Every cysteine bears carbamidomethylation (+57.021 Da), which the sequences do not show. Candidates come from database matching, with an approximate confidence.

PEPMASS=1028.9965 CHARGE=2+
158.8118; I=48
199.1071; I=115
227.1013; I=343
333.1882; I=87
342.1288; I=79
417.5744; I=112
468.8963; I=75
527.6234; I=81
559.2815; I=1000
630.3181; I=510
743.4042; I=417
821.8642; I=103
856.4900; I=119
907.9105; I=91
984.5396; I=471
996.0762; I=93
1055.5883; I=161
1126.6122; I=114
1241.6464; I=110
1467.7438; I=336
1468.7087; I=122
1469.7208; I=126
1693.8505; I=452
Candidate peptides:
#1 (ac)-ASYPEPEDAAGALLAPETGR | high
Mods: acetylation on the N-terminus | Molecular formula: C89H137N23O33 | Calculated mass: 2055.9749 Da | Protein match: Forkhead box protein L2 (FOXL2, P58012) | Residues: 3-22 | Species: Homo sapiens | Stretches of unproven order: A1-Y3, P4-E5, P6-E7, G11-A12, P16-E17, T18-R20
Assigned peaks: 199.1071 is internal PE-CO, 227.1013 is internal PE, 333.1882 is y3, 342.1288 is internal PED, 559.2815 is y5, 630.3181 is y6, 743.4042 is y7, 856.4900 is y8, 984.5396 is y10, 1055.5883 is y11, 1126.6122 is y12, 1241.6464 is y13, 1467.7438 is y15, 1693.8505 is y17

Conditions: This one is from Homo sapiens. Sample details: material: eutopic endometrial stromal cells; clinical group: control (no endometriosis); method: SILAC spike-in standard, Q Exactive LC-MS/MS. Method used for fragmentation: HCD.